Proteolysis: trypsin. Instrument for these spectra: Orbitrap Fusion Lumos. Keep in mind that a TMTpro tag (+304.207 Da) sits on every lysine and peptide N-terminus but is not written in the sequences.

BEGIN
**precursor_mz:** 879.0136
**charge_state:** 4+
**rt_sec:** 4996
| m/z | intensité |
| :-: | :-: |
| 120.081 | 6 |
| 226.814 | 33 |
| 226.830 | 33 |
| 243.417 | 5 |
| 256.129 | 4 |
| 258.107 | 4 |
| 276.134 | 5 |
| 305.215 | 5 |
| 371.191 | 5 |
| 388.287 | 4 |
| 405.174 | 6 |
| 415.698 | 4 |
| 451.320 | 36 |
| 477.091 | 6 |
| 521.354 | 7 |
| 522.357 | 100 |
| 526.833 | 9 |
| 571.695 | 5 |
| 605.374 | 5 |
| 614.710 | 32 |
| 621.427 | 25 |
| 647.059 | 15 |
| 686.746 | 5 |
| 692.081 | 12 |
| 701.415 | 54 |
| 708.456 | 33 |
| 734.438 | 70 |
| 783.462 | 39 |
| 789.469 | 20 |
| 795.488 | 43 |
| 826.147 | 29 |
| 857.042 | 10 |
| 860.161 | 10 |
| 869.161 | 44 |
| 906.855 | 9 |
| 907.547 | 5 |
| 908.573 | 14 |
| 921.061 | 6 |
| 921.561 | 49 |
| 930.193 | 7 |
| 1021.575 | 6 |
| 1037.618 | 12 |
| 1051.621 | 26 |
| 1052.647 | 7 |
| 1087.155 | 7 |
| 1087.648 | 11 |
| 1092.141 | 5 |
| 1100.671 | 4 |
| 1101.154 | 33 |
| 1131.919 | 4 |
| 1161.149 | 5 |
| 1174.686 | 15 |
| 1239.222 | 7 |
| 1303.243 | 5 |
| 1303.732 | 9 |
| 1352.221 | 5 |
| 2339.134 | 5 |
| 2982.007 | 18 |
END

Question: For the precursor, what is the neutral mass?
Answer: From (m/z − 1.00728) × 4 we get 3512.025 Da.

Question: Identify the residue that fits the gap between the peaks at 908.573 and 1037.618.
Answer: gap=129.045; residue=glutamate (E); residue mass=129.043

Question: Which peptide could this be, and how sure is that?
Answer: KLSDKVEEPYVFQELSSVAK, 99%

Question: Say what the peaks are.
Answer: 120.081 [F immonium]; 258.107 [int QE]; 276.134 [int FQ]; 305.215 [cleaved tag]; 371.191 [int QEL]; 405.174 [int FQE]; 451.320 [y1]; 522.357 [y2]; 526.833 [b4++]; 571.695 [b7+++]; 614.710 [b8+++]; 621.427 [y3]; 647.059 [b9+++]; 701.415 [b10+++]; 708.456 [y4]; 734.438 [b11+++]; 783.462 [b12+++]; 795.488 [y5]; 826.147 [b13+++]; 857.042 [b7++]; 869.161 [b14+++]; 906.855 [b15+++]; 908.573 [y6]; 921.561 [b8++]; 1021.575 [b19+++]; 1037.618 [y7]; 1051.621 [b10++]; 1092.141 [b11-H2O++]; 1101.154 [b11++]; 1174.686 [b12++]; 1303.243 [b14++]

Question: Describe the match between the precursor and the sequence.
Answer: Calculated m/z 879.0144 implies an error of -0.9 ppm.